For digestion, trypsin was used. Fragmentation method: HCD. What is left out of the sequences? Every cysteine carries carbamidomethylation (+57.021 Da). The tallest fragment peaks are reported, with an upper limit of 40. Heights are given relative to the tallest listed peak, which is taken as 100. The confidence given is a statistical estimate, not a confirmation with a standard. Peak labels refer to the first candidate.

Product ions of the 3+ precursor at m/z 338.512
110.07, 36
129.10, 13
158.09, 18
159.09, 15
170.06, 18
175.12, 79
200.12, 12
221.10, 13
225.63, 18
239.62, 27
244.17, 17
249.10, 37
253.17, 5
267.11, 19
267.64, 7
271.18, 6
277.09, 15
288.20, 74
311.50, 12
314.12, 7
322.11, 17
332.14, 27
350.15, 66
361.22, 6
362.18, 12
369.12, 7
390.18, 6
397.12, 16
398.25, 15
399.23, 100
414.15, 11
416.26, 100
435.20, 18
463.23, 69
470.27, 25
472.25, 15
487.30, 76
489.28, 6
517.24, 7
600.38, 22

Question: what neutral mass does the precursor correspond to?
Computed: 1012.514 Da. Method: (m/z − 1.00728) × 3.

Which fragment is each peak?
y1 = 175.12, y2 = 288.20, y3 = 416.26, y4 = 487.30, y5 = 600.38, b3 = 414.15, y1-NH3 = 158.09, y2-NH3 = 271.18, y3-H2O = 398.25, y3-NH3 = 399.23, y3-NH3²⁺ = 200.12, y4-NH3 = 470.27, b3-CH4SO = 350.15, b4-CH4SO = 463.23, EH-H2O internal = 249.10, EH internal = 267.11, H immonium = 110.07

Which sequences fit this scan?
1. M[Oxidation]EHLAQLR | 0.99

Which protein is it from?
Ribosomal RNA-processing protein 7 homolog A (RRP7A, Q9Y3A4), residues 251 to 258; number of other genes with the same peptide: 1.

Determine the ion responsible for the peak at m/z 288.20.
The peak at m/z 288.20 belongs to y2, i.e. the last 2 residues (LR), charge 1+.

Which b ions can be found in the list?
b3.